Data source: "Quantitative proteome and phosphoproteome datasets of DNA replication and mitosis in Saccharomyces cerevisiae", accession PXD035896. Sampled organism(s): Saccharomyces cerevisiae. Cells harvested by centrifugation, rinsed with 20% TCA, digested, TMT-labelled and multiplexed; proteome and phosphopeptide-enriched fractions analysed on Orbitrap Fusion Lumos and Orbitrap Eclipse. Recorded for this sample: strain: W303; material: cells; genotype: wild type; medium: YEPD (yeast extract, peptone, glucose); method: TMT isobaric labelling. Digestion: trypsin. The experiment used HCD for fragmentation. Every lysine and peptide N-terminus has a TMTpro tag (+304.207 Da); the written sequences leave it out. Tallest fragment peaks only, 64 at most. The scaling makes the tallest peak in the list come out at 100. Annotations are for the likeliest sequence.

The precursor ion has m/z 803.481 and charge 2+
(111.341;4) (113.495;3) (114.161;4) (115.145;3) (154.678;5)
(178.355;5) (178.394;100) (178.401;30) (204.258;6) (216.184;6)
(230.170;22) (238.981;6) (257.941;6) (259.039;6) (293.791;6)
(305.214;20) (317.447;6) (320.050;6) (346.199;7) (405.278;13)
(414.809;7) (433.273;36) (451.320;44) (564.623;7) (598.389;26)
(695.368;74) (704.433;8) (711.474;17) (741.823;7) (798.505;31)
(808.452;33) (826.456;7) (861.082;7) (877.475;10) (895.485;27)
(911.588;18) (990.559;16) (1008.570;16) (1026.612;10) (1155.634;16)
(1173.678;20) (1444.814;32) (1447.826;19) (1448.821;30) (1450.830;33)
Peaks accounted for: y1 +K = 451.320, y2 +F = 598.389, y3 +I = 711.474, y4 +S = 798.505, y5 +I = 911.588, y6 +D = 1026.612, y7 +F = 1173.678, b1 +Q = 433.273, b3 +FD = 695.368, b4 +I = 808.452, b5 +S = 895.485, b6 +I = 1008.570, b7 +F = 1155.634, b5-H2O = 877.475, b6-H2O = 990.559, a1 = 405.278, intact tag = 305.214
Top candidate: QFDISIFK
Confidence: confident, 99%
Modifications: only the fixed ones
Formula: C64[13C]14H122N12[15N]4O19
Calculated mass: 1604.9423 Da
Matched intensity: 52%
Cleavages seen: 7 of 7
Taxon: Saccharomyces cerevisiae
Neutral mass: 1604.947 Da
Peptide ends: one end was not made by the enzyme
Residues the ladder does not order: none